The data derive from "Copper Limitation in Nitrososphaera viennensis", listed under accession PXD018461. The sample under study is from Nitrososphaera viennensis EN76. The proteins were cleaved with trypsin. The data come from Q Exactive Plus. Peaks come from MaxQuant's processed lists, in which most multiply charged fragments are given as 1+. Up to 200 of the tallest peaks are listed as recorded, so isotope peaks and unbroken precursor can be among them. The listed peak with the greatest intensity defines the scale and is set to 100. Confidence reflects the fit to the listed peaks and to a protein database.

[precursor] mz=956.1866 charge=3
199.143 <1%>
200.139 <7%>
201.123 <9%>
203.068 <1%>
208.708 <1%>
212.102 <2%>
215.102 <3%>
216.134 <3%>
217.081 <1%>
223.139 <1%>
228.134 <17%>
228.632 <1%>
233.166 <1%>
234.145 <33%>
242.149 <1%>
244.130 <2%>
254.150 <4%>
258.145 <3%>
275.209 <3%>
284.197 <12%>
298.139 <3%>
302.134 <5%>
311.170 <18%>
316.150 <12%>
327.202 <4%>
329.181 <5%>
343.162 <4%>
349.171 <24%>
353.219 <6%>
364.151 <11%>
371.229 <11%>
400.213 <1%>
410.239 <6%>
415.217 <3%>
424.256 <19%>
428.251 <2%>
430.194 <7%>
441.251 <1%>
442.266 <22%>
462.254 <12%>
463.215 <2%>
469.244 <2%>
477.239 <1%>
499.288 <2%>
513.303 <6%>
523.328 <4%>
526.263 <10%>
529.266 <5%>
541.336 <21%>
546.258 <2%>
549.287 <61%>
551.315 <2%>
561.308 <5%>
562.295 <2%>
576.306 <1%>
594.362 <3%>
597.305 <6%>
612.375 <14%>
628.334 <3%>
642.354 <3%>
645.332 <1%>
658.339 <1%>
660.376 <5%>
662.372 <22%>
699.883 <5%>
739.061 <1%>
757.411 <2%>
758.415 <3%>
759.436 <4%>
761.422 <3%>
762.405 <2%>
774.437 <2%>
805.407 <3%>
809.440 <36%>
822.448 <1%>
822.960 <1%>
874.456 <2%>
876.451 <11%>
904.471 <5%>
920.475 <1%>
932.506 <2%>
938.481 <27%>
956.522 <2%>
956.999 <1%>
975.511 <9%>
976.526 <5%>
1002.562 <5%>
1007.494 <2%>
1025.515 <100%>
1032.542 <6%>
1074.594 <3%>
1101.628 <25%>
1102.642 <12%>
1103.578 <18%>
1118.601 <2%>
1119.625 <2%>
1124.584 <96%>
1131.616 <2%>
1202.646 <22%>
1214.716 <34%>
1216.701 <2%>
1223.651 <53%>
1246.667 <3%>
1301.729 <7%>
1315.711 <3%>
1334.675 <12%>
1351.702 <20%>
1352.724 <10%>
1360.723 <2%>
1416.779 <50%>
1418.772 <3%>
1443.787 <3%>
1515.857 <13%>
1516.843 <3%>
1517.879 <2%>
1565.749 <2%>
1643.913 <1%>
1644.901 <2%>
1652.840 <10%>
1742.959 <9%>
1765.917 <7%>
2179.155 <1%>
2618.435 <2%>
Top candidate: AVLSAVAFDKVLSDVQVVSEFISLDSK (confidence 99%)
PTMs: none
Molecular formula: C130H212N30O42
Share of listed intensity explained: 78%
Bonds covered: 25 of 26
Source protein: DNA polymerase sliding clamp (pcn, A0A060HU81)
Location: 134-160
Protein's organism: Nitrososphaera viennensis
Neutral mass: 2865.538 Da
Order taken from the database: V2-L3
Fragment assignments:
internal VV: 199.143
internal VQ-CO: 200.139
internal LS: 201.123
internal SD: 203.068
internal DV: 215.102
y2-H2O: 216.134
internal SE: 217.081
internal VQ: 228.134
y2: 234.145
internal AVA: 242.149
internal DK: 244.130
internal SAV: 258.145
b3: 284.197
internal LSD-H2O: 298.139
internal SDV: 302.134
internal LSD: 316.150
internal VQV: 327.202
internal SAVA: 329.181
internal DVQ: 343.162
y3: 349.171
b4-H2O: 353.219
internal SEF: 364.151
b4: 371.229
internal VLSD: 415.217
b5-H2O: 424.256
internal SDVQ: 430.194
b5: 442.266
y4: 462.254
internal VSEF: 463.215
b6-H2O: 523.328
b6: 541.336
y5: 549.287
b11^2: 551.315
b7-H2O: 594.362
b7: 612.375
y6: 662.372
b14-H2O^2: 699.883
b15^2: 758.415
b8: 759.436
y7: 809.440
b16^2: 822.448
b9: 874.456
y8-H2O: 920.475
y26^3: 932.506
y8: 938.481
b10: 1002.562
y9-H2O: 1007.494
y9: 1025.515
b11: 1101.628
y10: 1124.584
b12: 1214.716
y11: 1223.651
b13: 1301.729
y12-NH3: 1334.675
y12: 1351.702
b26^2: 1360.723
b14: 1416.779
b15: 1515.857
b16: 1643.913
y15: 1652.840
b17: 1742.959
y16: 1765.917